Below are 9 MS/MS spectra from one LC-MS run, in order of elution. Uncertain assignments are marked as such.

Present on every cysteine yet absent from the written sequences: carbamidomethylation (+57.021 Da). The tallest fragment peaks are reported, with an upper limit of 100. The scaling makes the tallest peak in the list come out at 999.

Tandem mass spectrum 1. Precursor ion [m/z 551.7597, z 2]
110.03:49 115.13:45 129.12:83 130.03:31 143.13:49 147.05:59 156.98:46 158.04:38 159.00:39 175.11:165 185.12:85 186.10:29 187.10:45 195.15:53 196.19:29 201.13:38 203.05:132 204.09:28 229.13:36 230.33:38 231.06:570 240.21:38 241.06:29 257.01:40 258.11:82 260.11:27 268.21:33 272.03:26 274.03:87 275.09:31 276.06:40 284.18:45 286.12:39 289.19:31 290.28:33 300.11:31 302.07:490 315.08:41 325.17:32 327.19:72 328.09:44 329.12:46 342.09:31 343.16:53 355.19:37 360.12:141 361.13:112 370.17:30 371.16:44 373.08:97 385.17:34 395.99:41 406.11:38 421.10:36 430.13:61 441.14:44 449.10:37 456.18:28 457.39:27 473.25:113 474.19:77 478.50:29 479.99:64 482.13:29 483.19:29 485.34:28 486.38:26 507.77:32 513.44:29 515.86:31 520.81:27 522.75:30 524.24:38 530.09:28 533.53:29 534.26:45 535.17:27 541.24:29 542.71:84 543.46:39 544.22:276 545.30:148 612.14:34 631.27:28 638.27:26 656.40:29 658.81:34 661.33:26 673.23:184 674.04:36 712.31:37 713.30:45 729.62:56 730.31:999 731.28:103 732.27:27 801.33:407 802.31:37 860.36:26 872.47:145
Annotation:
m/z 175.11: y1 +R
m/z 289.19: y2 +N
m/z 360.12: y3 +A
m/z 473.25: y4 +I
m/z 544.22: y5 +A
m/z 673.23: y6 +Q(deam)
m/z 730.31: y7 +G
m/z 801.33: y8 +A
m/z 872.47: y9 +A
m/z 231.06: b2 +DD
m/z 302.07: b3 +A
m/z 373.08: b4 +A
m/z 430.13: b5 +G
m/z 343.16: y3-NH3
m/z 456.18: y4-NH3
m/z 713.30: y7-NH3
m/z 541.24: b6-H2O
m/z 612.14: b7-H2O
m/z 203.05: a2
m/z 274.03: a3
m/z 542.71: precursor-H2O^2+
m/z 674.04: y6 isotope
m/z 731.28: y7 isotope
m/z 802.31: y8 isotope
Matches:
1. DDAAGQ(deam)AIANR | favoured
2. DDAAGQAIAN(deam)R | outside chance

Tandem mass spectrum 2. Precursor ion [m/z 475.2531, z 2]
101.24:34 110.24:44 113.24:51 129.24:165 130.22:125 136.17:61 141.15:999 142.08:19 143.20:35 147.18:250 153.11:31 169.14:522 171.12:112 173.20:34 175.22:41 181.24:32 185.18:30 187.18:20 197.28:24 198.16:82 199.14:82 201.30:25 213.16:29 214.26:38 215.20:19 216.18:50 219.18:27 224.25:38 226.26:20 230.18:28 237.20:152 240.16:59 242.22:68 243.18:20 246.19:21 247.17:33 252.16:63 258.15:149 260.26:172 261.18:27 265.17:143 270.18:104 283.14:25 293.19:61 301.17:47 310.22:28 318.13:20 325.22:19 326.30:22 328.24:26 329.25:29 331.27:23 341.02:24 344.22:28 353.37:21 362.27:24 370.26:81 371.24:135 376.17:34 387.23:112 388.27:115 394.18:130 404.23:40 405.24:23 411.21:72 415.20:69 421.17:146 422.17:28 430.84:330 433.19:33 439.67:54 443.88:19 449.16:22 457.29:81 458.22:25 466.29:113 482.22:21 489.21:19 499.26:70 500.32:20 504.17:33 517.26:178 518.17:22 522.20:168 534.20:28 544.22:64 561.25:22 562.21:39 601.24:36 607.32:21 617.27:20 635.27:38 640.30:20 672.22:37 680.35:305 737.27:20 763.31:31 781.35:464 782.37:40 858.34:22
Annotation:
m/z 147.18: y1 +K
m/z 260.26: y2 +I
m/z 388.27: y3 +Q
m/z 517.26: y4 +E
m/z 680.35: y5 +Y
m/z 781.35: y6 +T
m/z 169.14: b2 +(+26)-AA
m/z 270.18: b3 +T
m/z 433.19: b4 +Y
m/z 562.21: b5 +E
m/z 370.26: y3-H2O
m/z 371.24: y3-NH3
m/z 499.26: y4-H2O
m/z 252.16: b3-H2O
m/z 415.20: b4-H2O
m/z 544.22: b5-H2O
m/z 672.22: b6-H2O
m/z 141.15: a2
m/z 466.29: precursor-H2O^2+
m/z 136.17: immonium Y
m/z 518.17: y4 isotope
m/z 782.37: y6 isotope
Matches:
1. (+26)-AATYEQIK | favoured

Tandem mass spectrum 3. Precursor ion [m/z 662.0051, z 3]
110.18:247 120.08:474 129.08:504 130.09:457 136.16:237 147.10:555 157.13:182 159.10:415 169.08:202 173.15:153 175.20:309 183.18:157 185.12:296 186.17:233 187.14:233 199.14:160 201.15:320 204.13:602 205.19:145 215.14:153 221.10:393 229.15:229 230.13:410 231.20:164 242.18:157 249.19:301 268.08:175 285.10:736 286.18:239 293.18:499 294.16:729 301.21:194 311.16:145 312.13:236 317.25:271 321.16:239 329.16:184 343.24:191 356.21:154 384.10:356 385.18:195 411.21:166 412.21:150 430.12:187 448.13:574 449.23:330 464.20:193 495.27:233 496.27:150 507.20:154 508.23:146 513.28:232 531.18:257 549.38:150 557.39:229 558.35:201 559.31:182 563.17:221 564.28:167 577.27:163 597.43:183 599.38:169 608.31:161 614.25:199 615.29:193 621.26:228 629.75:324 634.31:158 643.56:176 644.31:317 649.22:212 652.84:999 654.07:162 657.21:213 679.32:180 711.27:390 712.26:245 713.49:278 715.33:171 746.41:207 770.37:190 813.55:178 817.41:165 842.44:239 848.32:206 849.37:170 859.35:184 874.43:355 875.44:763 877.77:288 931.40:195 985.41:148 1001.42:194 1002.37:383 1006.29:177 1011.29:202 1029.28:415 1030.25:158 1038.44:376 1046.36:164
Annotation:
m/z 175.20: y1 +R
m/z 312.13: y2 +H
m/z 557.39: y4 +MN
m/z 614.25: y5 +G
m/z 711.27: y6 +P
m/z 848.32: y7 +H
m/z 985.41: y8 +H
m/z 599.38: y10^2+ +VL
m/z 713.49: y12^2+ +ID
m/z 813.55: y14^2+ +SL
m/z 877.77: y16^2+ +AG
m/z 159.10: b2 +TG
m/z 230.13: b3 +A
m/z 301.21: b4 +A
m/z 294.16: y2-H2O
m/z 770.37: y13^2+ or b16-H2O^2+
m/z 110.18: immonium H
Matches:
1. TGAAGSLIDVLHHPGMNHR picked at isotope +1 | probable
PTMs: none | Calculated monoisotopic mass: 1981.9905 Da | Intensity explained: 18% | Order not fixed by the main ion series: T1-G2, S6-L7, I8-D9, V10-L11, M16-N17

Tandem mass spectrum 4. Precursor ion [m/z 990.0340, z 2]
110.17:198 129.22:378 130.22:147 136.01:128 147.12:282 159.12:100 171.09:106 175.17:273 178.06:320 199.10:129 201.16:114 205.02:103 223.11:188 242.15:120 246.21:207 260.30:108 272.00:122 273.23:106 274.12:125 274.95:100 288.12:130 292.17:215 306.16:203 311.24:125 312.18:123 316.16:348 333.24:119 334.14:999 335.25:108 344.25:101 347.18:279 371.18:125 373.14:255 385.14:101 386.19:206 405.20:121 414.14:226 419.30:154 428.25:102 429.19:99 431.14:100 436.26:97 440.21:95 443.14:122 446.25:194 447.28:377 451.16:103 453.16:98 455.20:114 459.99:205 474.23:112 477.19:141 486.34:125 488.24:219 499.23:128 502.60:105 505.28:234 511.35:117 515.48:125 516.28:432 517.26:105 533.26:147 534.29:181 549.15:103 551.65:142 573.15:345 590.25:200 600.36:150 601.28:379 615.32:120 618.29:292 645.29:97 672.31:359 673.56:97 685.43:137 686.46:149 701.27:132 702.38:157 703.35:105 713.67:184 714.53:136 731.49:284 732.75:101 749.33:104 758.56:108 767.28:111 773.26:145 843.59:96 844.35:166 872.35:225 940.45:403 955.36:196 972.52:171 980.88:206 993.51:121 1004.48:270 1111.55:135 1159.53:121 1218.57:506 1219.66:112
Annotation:
m/z 147.12: y1 +K
m/z 246.21: y2 +V
m/z 347.18: y3 +T
m/z 446.25: y4 +V
m/z 645.29: y6 +QA
m/z 993.51: y9 +GYQ
m/z 1218.57: y11 +PQ
m/z 334.14: b2 +(ac)-YQ
m/z 447.28: b3 +I
m/z 534.29: b4 +S
m/z 129.22: y1-H2O
m/z 428.25: y4-H2O
m/z 316.16: b2-H2O
m/z 516.28: b4-H2O
m/z 615.32: b5-H2O
m/z 178.06: a1
m/z 306.16: a2
m/z 419.30: a3
m/z 136.01: immonium Y
m/z 1219.66: y11 isotope
Matches:
1. (ac)-YQISVKPQGYQQAVTVK | probable
PTMs: acetylation on the N-terminus | Calculated monoisotopic mass: 1978.0524 Da | Intensity explained: 31% | Order not fixed by the main ion series: Y1-Q2, V5-K6, P7-Q8, G9-Q11, Q12-A13

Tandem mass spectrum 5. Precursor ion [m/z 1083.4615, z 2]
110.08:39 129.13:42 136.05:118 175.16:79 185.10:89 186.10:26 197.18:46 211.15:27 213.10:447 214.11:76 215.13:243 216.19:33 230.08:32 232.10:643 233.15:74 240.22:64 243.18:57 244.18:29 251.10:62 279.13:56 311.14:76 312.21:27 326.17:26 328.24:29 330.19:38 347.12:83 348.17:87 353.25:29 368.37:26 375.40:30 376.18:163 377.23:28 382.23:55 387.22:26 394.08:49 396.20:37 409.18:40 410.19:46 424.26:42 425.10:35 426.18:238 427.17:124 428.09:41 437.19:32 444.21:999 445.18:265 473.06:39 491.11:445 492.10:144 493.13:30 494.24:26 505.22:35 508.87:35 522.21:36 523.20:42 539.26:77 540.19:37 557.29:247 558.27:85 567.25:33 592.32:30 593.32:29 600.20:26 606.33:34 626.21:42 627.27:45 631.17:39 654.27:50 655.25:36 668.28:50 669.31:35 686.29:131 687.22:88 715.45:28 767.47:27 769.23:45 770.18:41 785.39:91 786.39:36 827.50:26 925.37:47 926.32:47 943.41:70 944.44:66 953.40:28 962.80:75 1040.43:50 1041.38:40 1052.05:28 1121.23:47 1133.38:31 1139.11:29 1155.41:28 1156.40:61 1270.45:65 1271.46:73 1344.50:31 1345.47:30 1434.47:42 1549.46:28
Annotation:
m/z 175.16: y1 +R
m/z 232.10: y2 +G
m/z 347.12: y3 +D
m/z 444.21: y4 +P
m/z 557.29: y5 +I
m/z 686.29: y6 +E
m/z 785.39: y7 +V
m/z 943.41: y9 +GT
m/z 1040.43: y10 +D(-h2o)
m/z 1155.41: y11 +D
m/z 1270.45: y12 +D
m/z 243.18: b2 +EL
m/z 330.19: y3-NH3
m/z 426.18: y4-H2O
m/z 539.26: y5-H2O
m/z 668.28: y6-H2O
m/z 767.47: y7-H2O
m/z 925.37: y9-H2O
m/z 437.19: b4-H2O
m/z 600.20: b5-H2O
m/z 215.13: a2 or y2-NH3
m/z 136.05: immonium Y
m/z 445.18: y4 isotope
m/z 558.27: y5 isotope
m/z 786.39: y7 isotope
m/z 1041.38: y10 isotope
Matches:
1. ELPDYDYDDD(-h2o)GTVEIPDGR | uncertain
2. ELPDYDYDD(-h2o)DGTVEIPDGR | outside chance
3. ELPDYDYD(-h2o)DDGTVEIPDGR | outside chance
4. ELPDYD(-h2o)YDDDGTVEIPDGR | outside chance

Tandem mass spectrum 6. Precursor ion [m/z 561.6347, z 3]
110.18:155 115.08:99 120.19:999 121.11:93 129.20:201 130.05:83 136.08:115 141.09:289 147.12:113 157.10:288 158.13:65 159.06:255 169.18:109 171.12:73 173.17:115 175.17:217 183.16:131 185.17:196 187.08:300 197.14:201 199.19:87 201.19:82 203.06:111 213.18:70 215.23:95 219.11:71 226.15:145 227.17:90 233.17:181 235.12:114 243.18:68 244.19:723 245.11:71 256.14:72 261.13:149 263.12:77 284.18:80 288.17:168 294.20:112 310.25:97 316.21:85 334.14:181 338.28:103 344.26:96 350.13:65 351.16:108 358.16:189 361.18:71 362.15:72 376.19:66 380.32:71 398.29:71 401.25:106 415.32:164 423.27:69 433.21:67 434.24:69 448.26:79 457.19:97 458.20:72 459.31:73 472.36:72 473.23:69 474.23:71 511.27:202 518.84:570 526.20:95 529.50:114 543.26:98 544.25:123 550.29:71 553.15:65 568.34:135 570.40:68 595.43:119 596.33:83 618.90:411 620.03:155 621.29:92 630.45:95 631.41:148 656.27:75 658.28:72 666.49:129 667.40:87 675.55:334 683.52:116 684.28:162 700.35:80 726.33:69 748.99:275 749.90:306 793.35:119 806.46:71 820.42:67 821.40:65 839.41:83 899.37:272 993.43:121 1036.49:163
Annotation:
m/z 147.12: y1 +K
m/z 244.19: y2 +P
m/z 511.27: y5 +PGL
m/z 256.14: y5^2+
m/z 1036.49: y9
m/z 518.84: y9^2+
m/z 568.34: y10^2+ +V
m/z 618.90: y11^2+ +T
m/z 675.55: y12^2+ +L
m/z 748.99: y13^2+ +F
m/z 806.46: y14^2+ +D
m/z 187.08: b2 +AD
m/z 334.14: b3 +F
m/z 226.15: y2-H2O
m/z 159.06: a2
m/z 110.18: immonium H
m/z 120.19: immonium F
Matches:
1. ADFLTVHGLW(diox)PGLPK | probable
PTMs: dioxidation on W10 | Calculated monoisotopic mass: 1681.8828 Da | Intensity explained: 36% | Order not fixed by the main ion series: H7-W10, P11-L13

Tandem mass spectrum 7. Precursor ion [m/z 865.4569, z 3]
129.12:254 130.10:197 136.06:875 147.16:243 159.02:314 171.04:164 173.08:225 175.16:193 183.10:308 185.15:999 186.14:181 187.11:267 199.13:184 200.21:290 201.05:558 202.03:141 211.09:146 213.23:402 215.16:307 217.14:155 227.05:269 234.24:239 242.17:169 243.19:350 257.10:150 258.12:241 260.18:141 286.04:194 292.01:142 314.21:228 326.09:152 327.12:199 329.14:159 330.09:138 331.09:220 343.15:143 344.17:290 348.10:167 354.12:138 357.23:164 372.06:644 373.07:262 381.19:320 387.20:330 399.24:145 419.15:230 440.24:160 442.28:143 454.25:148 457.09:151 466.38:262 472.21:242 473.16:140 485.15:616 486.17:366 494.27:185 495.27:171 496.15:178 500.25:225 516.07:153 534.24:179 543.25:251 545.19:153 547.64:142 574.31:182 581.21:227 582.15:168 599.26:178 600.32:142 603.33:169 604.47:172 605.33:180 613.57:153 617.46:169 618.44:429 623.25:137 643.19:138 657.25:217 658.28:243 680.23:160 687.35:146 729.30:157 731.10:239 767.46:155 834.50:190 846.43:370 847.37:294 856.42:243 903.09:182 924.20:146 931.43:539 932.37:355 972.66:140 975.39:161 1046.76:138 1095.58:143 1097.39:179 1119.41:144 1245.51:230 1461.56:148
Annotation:
m/z 147.16: y1 +K
m/z 574.31: y5
m/z 687.35: y6 +L
m/z 834.50: y7 +F
m/z 931.43: y8 +P
m/z 466.38: y8^2+
m/z 1097.39: y19^2+
m/z 213.23: b2 +VL
m/z 314.21: b3 +T
m/z 516.07: b5 +SD
m/z 617.46: b6 +T
m/z 442.28: y4-H2O
m/z 599.26: b6-H2O
m/z 185.15: a2
m/z 136.06: immonium Y
m/z 932.37: y8 isotope
Matches:
1. VLTSDTLQAELAEQYPFLNANKK picked at isotope +1 | secure
PTMs: none | Calculated monoisotopic mass: 2592.3435 Da | Intensity explained: 22% | Order not fixed by the main ion series: V1-L2, L7-Y15, N19-K22

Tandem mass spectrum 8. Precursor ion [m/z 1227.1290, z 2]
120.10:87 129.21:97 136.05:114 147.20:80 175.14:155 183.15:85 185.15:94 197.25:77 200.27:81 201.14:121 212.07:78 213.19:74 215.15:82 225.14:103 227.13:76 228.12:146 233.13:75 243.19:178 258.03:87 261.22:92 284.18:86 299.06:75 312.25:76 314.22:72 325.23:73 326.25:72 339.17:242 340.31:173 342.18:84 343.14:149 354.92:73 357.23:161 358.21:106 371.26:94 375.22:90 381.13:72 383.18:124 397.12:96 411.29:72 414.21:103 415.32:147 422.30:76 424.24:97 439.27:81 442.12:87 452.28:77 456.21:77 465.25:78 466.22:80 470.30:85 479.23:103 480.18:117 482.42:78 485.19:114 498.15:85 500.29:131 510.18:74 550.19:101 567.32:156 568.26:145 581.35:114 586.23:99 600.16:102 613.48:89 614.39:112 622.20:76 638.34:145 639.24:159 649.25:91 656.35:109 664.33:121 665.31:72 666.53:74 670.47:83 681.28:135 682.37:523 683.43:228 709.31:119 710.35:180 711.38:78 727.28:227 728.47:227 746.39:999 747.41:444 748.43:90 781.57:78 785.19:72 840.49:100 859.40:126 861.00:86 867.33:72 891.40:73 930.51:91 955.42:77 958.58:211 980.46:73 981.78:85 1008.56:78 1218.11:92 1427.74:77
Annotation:
m/z 147.20: y1 +K
m/z 422.30: y4 +GM(ox)A
m/z 479.23: y5 +G
m/z 649.25: y7 +GL
m/z 746.39: y8 +P
m/z 859.40: y9 +L
m/z 930.51: y10 +A
m/z 243.19: b2 +EL
m/z 357.23: b3 +N
m/z 470.30: b4 +L
m/z 656.35: b6 +DA
m/z 727.28: b7 +A
m/z 840.49: b8 +I
m/z 955.42: b9 +D
m/z 201.14: y2-NH3
m/z 225.14: b2-H2O
m/z 339.17: b3-H2O
m/z 452.28: b4-H2O
m/z 567.32: b5-H2O
m/z 638.34: b6-H2O
m/z 639.24: b6-NH3
m/z 709.31: b7-H2O
m/z 710.35: b7-NH3
m/z 1008.56: b10-H2O
m/z 215.15: a2
m/z 442.12: a4
m/z 711.38: b7-NH3 isotope
m/z 747.41: y8 isotope
Matches:
1. ELNLDAAIDAPGLDNALPGLGGM(ox)AK picked at isotope +1 | probable
PTMs: oxidation on M23 | Calculated monoisotopic mass: 2451.2315 Da | Intensity explained: 38% | Order not fixed by the main ion series: E1-L2, D5-A6, A10-N15, G19-L20, G22-A24

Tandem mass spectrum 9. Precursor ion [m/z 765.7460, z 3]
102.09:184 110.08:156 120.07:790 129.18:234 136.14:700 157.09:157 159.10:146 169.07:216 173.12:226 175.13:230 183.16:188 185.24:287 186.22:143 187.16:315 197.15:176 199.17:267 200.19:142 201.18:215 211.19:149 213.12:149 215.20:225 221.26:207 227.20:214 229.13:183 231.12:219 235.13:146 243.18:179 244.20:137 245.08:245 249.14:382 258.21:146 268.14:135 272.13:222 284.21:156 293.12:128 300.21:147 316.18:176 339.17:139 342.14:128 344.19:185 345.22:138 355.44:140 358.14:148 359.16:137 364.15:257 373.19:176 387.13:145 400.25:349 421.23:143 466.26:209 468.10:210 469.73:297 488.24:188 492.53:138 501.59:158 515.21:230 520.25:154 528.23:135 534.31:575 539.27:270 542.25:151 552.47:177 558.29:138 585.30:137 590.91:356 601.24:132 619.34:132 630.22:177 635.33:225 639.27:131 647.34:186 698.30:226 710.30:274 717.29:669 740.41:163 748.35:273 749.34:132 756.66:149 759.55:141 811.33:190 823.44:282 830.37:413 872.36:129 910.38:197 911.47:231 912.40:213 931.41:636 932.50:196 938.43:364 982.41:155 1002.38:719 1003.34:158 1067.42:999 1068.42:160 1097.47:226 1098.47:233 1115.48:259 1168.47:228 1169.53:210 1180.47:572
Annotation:
m/z 175.13: y1 +R
m/z 272.13: y2 +P
m/z 400.25: y3 +K
m/z 515.21: y4 +D
m/z 258.21: y4^2+
m/z 630.22: y5 +D
m/z 717.29: y6 +S
m/z 830.37: y7 +L
m/z 931.41: y8 +T
m/z 1002.38: y9 +A
m/z 1115.48: y10 +L
m/z 558.29: y10^2+
m/z 199.17: b3^2+ +(+26)-VRD
m/z 639.27: b5 +IE
m/z 710.30: b6 +A
m/z 823.44: b7 +L
m/z 938.43: b8 +D
m/z 469.73: b8^2+
m/z 1067.42: b9 +E
m/z 534.31: b9^2+
m/z 1180.47: b10 +L
m/z 590.91: b10^2+
m/z 647.34: b11^2+ +L
m/z 932.50: y8 isotope
m/z 1003.34: y9 isotope
m/z 1068.42: b9 isotope
Matches:
1. (+26)-VRDIEALDELLATLSDDKPR | outside chance

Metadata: The material is from Salmonella phage SPN3US. Sample details: material: cells; medium: M9CA medium with glucose. Cleaved with trypsin. MS used: Orbitrap Fusion Lumos. MS2 resolution: low (0.5 m/z tolerance).